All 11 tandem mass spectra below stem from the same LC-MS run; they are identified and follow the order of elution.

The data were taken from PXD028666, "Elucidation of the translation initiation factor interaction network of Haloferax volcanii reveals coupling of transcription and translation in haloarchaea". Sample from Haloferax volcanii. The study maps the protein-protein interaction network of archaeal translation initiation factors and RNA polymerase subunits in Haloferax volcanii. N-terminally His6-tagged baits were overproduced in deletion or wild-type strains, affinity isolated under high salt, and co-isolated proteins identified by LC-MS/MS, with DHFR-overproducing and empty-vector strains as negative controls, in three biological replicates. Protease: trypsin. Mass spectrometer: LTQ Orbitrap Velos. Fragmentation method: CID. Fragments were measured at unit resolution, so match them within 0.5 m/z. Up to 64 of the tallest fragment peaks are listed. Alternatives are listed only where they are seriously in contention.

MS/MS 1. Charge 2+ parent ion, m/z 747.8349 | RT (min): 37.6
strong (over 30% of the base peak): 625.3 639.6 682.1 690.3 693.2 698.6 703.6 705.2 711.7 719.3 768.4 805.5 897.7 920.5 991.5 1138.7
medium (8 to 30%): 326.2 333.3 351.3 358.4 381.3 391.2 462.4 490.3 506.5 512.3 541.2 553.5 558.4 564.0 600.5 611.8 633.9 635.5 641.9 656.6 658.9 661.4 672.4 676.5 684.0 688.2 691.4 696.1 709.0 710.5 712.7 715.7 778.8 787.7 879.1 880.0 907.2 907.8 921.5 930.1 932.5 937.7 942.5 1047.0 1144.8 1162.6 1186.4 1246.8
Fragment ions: y3 = 333.3; y5 = 553.5; b5-NH3 = 558.4; y11++ = 633.9; b6-H2O or y6-H2O = 672.4; y6 = 690.3; y6 isotope = 691.4; y7 = 805.5; y8 = 920.5; y8 isotope = 921.5; b8 = 942.5; y9 = 991.5; y10 = 1138.7; b10 = 1162.6
Assignment: IDQFADDHGYTGR (prob. 99%)
Modified residues: none; Molecular formula: C64H91N19O23; Calculated monoisotopic mass: 1493.6535 Da; Cleavages seen: 8 of 12; Order not shown by the fragments: I1-D2, G9-Y10, T11-R13

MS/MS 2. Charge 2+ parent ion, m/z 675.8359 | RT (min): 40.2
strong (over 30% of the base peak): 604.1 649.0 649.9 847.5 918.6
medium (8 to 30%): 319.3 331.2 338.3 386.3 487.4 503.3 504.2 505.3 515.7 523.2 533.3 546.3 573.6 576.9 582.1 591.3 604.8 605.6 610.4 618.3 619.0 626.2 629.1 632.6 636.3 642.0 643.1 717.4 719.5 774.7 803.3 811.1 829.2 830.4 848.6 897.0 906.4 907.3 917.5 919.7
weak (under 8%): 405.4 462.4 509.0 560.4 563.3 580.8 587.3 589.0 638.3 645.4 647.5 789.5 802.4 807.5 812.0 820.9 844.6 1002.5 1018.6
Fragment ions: a4 = 405.4; y5 = 533.3; y6-NH3 = 587.3; y6 = 604.1; b6 = 632.6; y7 = 719.5; y8 = 847.5; y8 isotope = 848.6; y9 = 918.6
Assignment: VAYVAQDATDAAR (prob. 99%)
Modified residues: none; Molecular formula: C57H91N17O21; Calculated monoisotopic mass: 1349.6575 Da; Cleavages seen: 5 of 12; Order not shown by the fragments: V1-V4, T9-R13

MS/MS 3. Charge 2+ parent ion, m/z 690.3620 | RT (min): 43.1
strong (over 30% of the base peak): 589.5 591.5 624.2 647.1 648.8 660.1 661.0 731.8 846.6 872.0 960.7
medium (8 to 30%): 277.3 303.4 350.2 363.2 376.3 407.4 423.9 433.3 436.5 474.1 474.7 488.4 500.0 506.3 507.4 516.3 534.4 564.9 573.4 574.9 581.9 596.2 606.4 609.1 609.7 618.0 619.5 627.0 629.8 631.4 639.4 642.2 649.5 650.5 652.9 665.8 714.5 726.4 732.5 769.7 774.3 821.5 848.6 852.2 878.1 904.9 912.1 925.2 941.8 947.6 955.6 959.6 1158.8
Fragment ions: y9++ = 423.9; y4 = 433.3; a5 = 506.3; b5-H2O = 516.3; b5 = 534.4; y6 = 589.5; b6-H2O = 631.4; b6 = 649.5; y8-NH3 = 714.5; y8 = 731.8; y9 = 846.6; b9 = 848.6; b10 = 947.6; y10 = 959.6
Assignment: AGEYLDAAGVTKGK (prob. 99%)
Modified residues: none; Molecular formula: C60H98N16O21; Calculated monoisotopic mass: 1378.7092 Da; Cleavages seen: 6 of 13; Order not shown by the fragments: A1-Y4, T11-K14

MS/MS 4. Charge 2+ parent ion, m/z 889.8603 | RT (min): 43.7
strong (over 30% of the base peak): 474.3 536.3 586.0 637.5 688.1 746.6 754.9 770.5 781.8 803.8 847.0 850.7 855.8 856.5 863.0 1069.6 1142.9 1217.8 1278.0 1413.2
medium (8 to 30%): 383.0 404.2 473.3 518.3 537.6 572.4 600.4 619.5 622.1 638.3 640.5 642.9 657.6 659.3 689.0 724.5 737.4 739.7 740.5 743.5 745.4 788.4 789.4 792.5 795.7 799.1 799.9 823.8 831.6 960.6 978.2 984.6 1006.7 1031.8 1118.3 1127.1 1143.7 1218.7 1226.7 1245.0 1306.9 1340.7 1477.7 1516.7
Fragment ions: y4 = 474.3; b5-H2O = 518.3; b5 = 536.3; b6-H2O = 619.5; b6 = 637.5; y7 = 745.4; y10 = 1142.9; y10 isotope = 1143.7; y11-NH3 = 1226.7; y12-H2O = 1340.7
Assignment: AGEYDTPYHPSSPDNE (prob. 90%)
Modified residues: none; Molecular formula: C76H103N19O31; Calculated monoisotopic mass: 1777.7067 Da; Cleavages seen: 4 of 15; Order not shown by the fragments: A1-D5, P7-H9, P10-S12, P13-E16

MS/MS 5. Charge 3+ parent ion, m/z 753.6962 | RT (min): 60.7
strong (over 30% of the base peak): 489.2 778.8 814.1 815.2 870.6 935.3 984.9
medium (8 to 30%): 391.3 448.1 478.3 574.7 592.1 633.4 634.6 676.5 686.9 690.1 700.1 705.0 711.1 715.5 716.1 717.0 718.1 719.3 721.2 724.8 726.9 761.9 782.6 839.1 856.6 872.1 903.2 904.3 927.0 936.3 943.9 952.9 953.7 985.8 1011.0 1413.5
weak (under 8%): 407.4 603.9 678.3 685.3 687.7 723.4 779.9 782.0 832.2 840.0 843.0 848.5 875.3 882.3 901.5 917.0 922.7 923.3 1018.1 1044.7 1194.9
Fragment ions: b3 = 391.3; y4-NH3 or y9++ = 489.2; y11++ = 603.9; b5 = 633.4; b5 isotope = 634.6; a6 = 676.5; y6-H2O = 715.5; y14++ = 778.8; y15++ = 814.1; y16++ = 870.6; y17++ = 935.3; y18++ = 984.9
Assignment: YKVELAGYEDDEGGARAM[Oxidation]LR (prob. 90%)
Modified residues: oxidation on M18; Molecular formula: C96H151N27O34S; Calculated monoisotopic mass: 2258.0637 Da; Cleavages seen: 6 of 19; Order not shown by the fragments: Y1-K2, G7-E9, D10-R20

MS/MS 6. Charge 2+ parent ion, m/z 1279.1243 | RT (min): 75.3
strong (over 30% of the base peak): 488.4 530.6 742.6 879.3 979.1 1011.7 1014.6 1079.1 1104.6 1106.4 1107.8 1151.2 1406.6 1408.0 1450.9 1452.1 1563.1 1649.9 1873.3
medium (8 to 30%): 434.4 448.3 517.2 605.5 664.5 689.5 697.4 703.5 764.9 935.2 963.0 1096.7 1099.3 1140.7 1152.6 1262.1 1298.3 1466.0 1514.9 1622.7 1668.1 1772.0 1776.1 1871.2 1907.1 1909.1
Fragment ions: y7 = 703.5; y20++ = 1079.1; b21++ = 1106.4; b10 = 1107.8; b12 = 1408.0; y14 = 1450.9; y14 isotope = 1452.1; y18 = 1907.1
Assignment: ALESHLLQSQYHGDAGFDAAVTAR (prob. 90%)
Modified residues: none; Molecular formula: C111H169N33O37; Calculated monoisotopic mass: 2556.2357 Da; Cleavages seen: 6 of 23; Order not shown by the fragments: A1-S4, H5-L6, L7-Q10, Y11-H12, G13-F17, D18-V21, T22-R24

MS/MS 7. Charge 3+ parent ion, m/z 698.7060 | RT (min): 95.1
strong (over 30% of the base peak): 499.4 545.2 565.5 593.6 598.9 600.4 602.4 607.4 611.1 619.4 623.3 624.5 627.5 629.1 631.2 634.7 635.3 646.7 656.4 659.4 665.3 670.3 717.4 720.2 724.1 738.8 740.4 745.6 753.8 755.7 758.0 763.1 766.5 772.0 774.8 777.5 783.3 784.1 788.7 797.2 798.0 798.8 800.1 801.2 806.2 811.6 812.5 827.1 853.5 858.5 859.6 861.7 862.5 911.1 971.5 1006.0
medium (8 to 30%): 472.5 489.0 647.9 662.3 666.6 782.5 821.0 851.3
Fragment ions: y5 = 499.4; y11++ = 565.5; b14++ or y13-H2O++ = 662.3; b16++ = 763.1; b18++ = 827.1; b20++ = 911.1
Assignment: AAAGVKIAAPDLEDAMAGAPVR (prob. 90%)
Modified residues: none; Molecular formula: C90H152N26O29S; Calculated monoisotopic mass: 2093.0939 Da; Cleavages seen: 5 of 21; Order not shown by the fragments: A1-D11, L12-M16, A19-P20, V21-R22

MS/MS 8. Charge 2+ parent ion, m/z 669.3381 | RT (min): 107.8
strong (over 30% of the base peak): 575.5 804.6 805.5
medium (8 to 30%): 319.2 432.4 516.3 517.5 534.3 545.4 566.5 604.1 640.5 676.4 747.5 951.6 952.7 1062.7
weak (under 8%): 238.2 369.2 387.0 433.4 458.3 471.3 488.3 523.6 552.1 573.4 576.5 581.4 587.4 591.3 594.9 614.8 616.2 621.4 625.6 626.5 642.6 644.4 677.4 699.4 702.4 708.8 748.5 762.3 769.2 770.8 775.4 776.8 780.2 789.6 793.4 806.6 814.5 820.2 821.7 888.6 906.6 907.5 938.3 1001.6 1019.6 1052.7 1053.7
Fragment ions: y3 = 319.2; b4-H2O = 369.2; y4 = 432.4; y4 isotope = 433.4; b5-H2O = 516.3; b5 = 534.3; y5 = 545.4; y11-H2O++ = 566.5; b6-H2O = 573.4; y11++ = 575.5; b6 = 591.3; y12++ = 604.1; b7-H2O = 644.4; y6 = 676.4; y6 isotope = 677.4; y7 = 747.5; y7 isotope = 748.5; b8-H2O = 775.4; b8 = 793.4; y8 = 804.6; y8 isotope = 805.5; b9 = 906.6; y9 = 951.6; y9 isotope = 952.7; b10-H2O = 1001.6; b10 = 1019.6; y10 = 1052.7
Assignment: MGPTFGAMLLSGR (prob. 99%)
Modified residues: none; Molecular formula: C58H96N16O16S2; Calculated monoisotopic mass: 1336.6632 Da; Cleavages seen: 10 of 12; Order not shown by the fragments: S11-R13

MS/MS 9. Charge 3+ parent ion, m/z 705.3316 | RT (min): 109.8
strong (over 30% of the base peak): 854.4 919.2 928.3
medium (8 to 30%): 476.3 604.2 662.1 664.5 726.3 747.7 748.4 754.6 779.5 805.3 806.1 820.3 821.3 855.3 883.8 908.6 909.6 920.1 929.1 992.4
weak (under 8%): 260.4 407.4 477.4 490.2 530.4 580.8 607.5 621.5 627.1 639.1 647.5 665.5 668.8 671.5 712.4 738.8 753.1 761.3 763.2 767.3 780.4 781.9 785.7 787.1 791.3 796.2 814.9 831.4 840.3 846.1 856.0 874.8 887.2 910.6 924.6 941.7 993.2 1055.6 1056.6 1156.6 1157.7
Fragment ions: b2 = 260.4; b3 = 407.4; y4 = 476.3; y4 isotope = 477.4; b9++ = 530.4; b10++ = 604.2; y5 = 607.5; b5 = 621.5; y17+++ = 662.1; y6 = 664.5; y6 isotope = 665.5; b12++ = 726.3; y13++ = 747.7; b13++ = 754.6; y7 = 779.5; y7 isotope = 780.4; y14++ = 805.3; b14++ = 820.3; y15++ = 854.4; y8 = 908.6; y16-H2O++ = 919.2; y16++ = 928.3; b8-NH3 = 941.7; y17++ = 992.4; y9 = 1055.6; y9 isotope = 1056.6; y10 = 1156.6
Assignment: MKFVDLSHTFEDGMPGFR (prob. 99%)
Modified residues: none; Molecular formula: C95H140N24O27S2; Calculated monoisotopic mass: 2112.9761 Da; Cleavages seen: 12 of 17; Order not shown by the fragments: L6-H8, P15-R18

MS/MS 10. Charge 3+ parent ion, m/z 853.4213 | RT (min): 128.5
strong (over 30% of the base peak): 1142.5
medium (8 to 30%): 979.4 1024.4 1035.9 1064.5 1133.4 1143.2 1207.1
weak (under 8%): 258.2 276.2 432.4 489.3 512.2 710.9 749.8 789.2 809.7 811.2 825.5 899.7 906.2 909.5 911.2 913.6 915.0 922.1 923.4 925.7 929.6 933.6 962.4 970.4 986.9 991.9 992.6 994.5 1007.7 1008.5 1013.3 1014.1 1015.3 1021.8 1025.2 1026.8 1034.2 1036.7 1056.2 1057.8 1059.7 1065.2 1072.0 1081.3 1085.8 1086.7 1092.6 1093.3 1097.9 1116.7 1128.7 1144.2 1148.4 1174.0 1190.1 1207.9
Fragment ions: y2-H2O = 258.2; y2 = 276.2; y4 = 432.4; y5 = 489.3; b5 = 512.2; b18++ = 979.4; y19++ = 1024.4; b19++ = 1035.9; b20++ = 1064.5; b21++ = 1092.6; b22-H2O++ or b22-NH3++ = 1133.4; b22++ = 1142.5
Assignment: VLDALPDEALADYLDGRELGGVEQ (prob. 90%)
Modified residues: none; Molecular formula: C111H176N28O41; Calculated monoisotopic mass: 2557.2548 Da; Cleavages seen: 6 of 23; Order not shown by the fragments: V1-L5, P6-E18, E23-Q24

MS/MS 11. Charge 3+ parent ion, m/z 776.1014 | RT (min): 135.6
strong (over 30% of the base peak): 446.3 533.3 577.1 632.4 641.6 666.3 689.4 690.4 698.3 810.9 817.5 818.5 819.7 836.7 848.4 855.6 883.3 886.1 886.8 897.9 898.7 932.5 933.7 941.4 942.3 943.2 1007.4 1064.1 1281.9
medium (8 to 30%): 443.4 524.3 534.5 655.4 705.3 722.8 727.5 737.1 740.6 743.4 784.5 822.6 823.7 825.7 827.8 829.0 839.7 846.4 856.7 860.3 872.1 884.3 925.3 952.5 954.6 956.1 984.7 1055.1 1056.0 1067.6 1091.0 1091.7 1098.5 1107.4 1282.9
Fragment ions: b4 = 443.4; y4 = 446.3; y5 = 533.3; y5 isotope = 534.5; b10++ = 577.1; y6 = 632.4; b11++ = 641.6; b6 = 655.4; y13++ = 666.3; y7 = 689.4; y7 isotope = 690.4; b12++ = 698.3; y14++ = 722.8; y8-NH3 = 743.4; y9 = 817.5; y9 isotope = 818.5; b15++ = 819.7; y16++ = 836.7; b16++ = 848.4; y17++ = 886.1; b17++ = 897.9; y10 = 932.5; y10 isotope = 933.7; b18++ = 941.4; y19++ = 1007.4; y20++ = 1064.1; b21++ = 1091.0; y21++ = 1107.4; b11 = 1281.9; b11 isotope = 1282.9
Assignment: ISLELVDLLRELDGAGVSEVAK (prob. 99%)
Modified residues: none; Molecular formula: C102H176N26O35; Calculated monoisotopic mass: 2325.2791 Da; Cleavages seen: 17 of 21; Order not shown by the fragments: D7-L8, G14-A15, E19-A21